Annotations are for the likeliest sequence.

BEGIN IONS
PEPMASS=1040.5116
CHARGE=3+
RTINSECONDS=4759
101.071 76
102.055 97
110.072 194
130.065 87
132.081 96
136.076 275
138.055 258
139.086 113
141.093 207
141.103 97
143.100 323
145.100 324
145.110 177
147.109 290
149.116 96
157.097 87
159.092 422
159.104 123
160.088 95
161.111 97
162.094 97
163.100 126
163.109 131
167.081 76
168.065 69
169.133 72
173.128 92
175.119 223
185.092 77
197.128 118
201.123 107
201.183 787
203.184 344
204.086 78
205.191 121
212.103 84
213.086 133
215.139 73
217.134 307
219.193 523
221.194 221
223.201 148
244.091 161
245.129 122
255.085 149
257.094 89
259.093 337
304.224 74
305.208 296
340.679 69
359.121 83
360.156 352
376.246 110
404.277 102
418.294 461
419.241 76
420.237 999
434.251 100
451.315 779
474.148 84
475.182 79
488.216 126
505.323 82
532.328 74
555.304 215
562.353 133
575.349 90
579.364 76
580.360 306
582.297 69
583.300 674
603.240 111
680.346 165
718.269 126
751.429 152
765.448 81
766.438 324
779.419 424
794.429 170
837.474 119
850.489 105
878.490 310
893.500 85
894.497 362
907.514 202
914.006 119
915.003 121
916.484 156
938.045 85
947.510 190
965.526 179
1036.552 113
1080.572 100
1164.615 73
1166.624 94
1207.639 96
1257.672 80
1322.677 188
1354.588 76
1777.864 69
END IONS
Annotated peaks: 451.315 (y1); 580.360 (y2); 766.438 (y3); 837.474 (y4); 419.241 (y4(2+)); 894.497 (y5); 1080.572 (y6); 420.237 (b1); 583.300 (b2); 680.346 (b3); 779.419 (b4); 878.490 (b5); 965.526 (b6); 1207.639 (b8); 1322.677 (b9); 947.510 (b6-H2O); 555.304 (a2); 751.429 (a4); 850.489 (a5); 359.121 (internal-DQD); 360.156 (internal-DPF); 474.148 (internal-DQDD); 475.182 (internal-DPFD); 488.216 (internal-PFDQ); 603.240 (internal-PFDQD); 718.269 (internal-PFDQDD); 101.071 (immonium Q); 102.055 (immonium E); 136.076 (immonium Y); 159.092 (immonium W)
Sequence: [iTRAQ8plex]-DYPVVSIEDPFDQDDWGAWQ[Deamidated]K[iTRAQ8plex]
Probability: 99%
Molecular formula: C129[13C]14H203N31[15N]2O45 | Calculated monoisotopic mass: 3118.5021 Da | Explained intensity: 41% | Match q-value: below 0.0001 | Protein: Alpha-enolase (ENO1, P06733) | Location: 286-306 | Order not shown by the fragments: I7-E8, P10-D15

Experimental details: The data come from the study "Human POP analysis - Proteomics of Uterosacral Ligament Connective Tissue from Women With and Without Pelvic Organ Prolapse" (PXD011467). Taxonomy: Homo sapiens. Enzyme: trypsin. Instrument = Q Exactive.